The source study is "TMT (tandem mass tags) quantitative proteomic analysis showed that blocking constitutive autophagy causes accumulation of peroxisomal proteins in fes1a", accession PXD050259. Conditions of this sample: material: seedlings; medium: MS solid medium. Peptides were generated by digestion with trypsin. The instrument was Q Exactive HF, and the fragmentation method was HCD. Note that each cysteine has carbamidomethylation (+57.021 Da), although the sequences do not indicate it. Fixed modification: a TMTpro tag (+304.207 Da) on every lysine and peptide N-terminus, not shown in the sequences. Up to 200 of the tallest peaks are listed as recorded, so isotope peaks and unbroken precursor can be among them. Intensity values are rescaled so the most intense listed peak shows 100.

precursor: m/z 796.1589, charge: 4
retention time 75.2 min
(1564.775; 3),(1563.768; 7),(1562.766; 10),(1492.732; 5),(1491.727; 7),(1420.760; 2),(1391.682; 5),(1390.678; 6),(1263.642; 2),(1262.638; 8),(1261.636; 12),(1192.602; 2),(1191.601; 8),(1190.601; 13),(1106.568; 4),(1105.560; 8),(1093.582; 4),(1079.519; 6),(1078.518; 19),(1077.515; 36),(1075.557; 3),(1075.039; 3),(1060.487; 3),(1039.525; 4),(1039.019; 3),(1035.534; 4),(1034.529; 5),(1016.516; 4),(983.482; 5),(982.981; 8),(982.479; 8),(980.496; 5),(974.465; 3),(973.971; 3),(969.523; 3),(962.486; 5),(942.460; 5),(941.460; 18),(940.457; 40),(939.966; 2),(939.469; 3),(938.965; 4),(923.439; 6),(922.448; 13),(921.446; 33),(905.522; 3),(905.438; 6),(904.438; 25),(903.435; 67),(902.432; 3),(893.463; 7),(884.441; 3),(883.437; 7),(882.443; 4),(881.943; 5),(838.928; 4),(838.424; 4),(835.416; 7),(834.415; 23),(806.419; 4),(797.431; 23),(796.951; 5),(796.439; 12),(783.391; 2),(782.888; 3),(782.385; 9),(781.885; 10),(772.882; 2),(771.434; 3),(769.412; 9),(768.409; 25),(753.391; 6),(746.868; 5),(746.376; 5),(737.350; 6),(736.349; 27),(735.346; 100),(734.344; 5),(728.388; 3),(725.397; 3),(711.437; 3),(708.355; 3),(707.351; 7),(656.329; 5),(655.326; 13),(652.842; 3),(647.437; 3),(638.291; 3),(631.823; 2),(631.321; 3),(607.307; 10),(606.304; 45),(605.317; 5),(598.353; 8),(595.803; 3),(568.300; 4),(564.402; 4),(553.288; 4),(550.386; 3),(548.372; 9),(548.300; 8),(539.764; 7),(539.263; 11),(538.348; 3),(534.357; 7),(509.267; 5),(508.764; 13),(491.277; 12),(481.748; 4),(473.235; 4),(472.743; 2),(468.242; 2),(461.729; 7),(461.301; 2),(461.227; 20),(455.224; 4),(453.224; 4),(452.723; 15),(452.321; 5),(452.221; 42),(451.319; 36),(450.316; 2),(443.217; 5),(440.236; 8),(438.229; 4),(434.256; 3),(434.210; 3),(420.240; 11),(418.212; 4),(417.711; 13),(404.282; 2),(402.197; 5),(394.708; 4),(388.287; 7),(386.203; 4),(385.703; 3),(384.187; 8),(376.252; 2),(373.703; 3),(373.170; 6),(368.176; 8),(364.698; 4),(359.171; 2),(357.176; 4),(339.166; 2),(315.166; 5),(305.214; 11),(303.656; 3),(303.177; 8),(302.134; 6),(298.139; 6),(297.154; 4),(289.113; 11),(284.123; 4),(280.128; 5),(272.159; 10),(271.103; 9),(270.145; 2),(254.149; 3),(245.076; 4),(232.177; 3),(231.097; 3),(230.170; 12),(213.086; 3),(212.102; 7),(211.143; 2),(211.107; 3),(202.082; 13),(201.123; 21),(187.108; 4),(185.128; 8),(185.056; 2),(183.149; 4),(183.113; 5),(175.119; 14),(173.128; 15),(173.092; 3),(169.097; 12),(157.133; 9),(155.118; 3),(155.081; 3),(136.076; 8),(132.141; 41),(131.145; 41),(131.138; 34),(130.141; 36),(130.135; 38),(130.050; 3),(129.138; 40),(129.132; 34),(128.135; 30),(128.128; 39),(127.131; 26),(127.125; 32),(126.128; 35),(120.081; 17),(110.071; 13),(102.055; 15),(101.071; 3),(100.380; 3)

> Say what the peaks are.
175.12 y1 | 303.18 y2 | 440.24 y3 | 568.30 y4 | 655.33 y5 | 768.41 y6 | 883.44 y7 | 940.46 y8 | 1077.52 y9 | 539.26 y9++ | 1190.60 y10 | 595.80 y10++ | 1261.64 y11 | 631.32 y11++ | 1390.68 y12 | 1491.73 y13 | 1562.77 y14 | 781.89 y14++ | 838.42 y15++ | 881.94 y16++ | 938.97 y17++ | 982.48 y18++ | 1039.02 y19++ | 420.24 b1 | 491.28 b2 | 606.30 b3 | 735.35 b4 | 834.42 b5 | 921.45 b6 | 1034.53 b7 | 1105.56 b8 | 923.44 y8-NH3 | 1060.49 y9-NH3 | 772.88 y14-H2O++ | 973.97 y18-NH3++ | 903.44 b6-H2O | 1016.52 b7-H2O | 707.35 a4 | 806.42 a5 | 155.08 int AT-H2O | 157.13 int LA-CO | 169.10 int VS-H2O | 173.09 int AT | 173.13 int SL-CO | 183.11 int SL-H2O | 185.13 int LA | 187.11 int VS | 201.12 int SL | 202.08 int SN | 213.09 int TE-H2O | 231.10 int TE | 245.08 int DE | 254.15 int SLA-H2O | 271.10 int SNS-H2O | 272.16 int SLA | 284.12 int ATE-H2O | 289.11 int SNS | 297.15 int LSN-H2O | 302.13 int ATE | 315.17 int LSN | 373.17 int ATEA | 386.20 int ALSN | 402.20 int LSNS | 101.07 imm. Q | 102.06 imm. E | 110.07 imm. H | 305.21 tag ion | 126.13 tag reporter | 127.13 tag reporter | 127.13 tag reporter | 128.13 tag reporter | 128.14 tag reporter | 129.13 tag reporter | 129.14 tag reporter | 130.14 tag reporter | 130.14 tag reporter | 131.14 tag reporter | 131.15 tag reporter | 132.14 tag reporter | 539.76 y9++ M+1 | 607.31 b3 M+1 | 631.82 y11++ M+1 | 656.33 y5 M+1 | 708.36 a4 M+1 | 736.35 b4 M+1 | 737.35 b4 M+2 | 769.41 y6 M+1 | 782.39 y14++ M+1 | 782.89 y14++ M+2 | 783.39 y14++ M+3 | 835.42 b5 M+1 | 838.93 y15++ M+1 | 882.44 y16++ M+1 | 884.44 y7 M+1 | 904.44 b6-H2O M+1 | 905.44 b6-H2O M+2 | 922.45 b6 M+1 | 939.47 y17++ M+1 | 939.97 y17++ M+2 | 941.46 y8 M+1 | 942.46 y8 M+2 | 974.47 y18-NH3++ M+1 | 982.98 y18++ M+1 | 983.48 y18++ M+2 | 1035.53 b7 M+1 | 1039.53 y19++ M+1 | 1078.52 y9 M+1 | 1079.52 y9 M+2 | 1106.57 b8 M+1 | 1191.60 y10 M+1 | 1192.60 y10 M+2 | 1262.64 y11 M+1 | 1263.64 y11 M+2 | 1391.68 y12 M+1 | 1492.73 y13 M+1 | 1563.77 y14 M+1 | 1564.78 y14 M+2

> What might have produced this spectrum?
DADEVSLALSNSIATEALHGDISQHQR [confident, 99%]

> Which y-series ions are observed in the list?
y1, y2, y3, y4, y5, y6, y7, y8, y9, y10, y11, y12, y13, y14, y15, y16, y17, y18 and y19.

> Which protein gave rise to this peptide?
DEAD-box ATP-dependent RNA helicase 3, chloroplastic (RH3, Q8L7S8), residues 363 to 389; the same sequence is also encoded elsewhere (other genes: 3).

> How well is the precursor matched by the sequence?
Theory gives m/z 796.1566; the error is then +2.9 ppm.

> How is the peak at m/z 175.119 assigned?
The identity of the m/z 175.119 peak is y1: the last residue (R), charge 1+.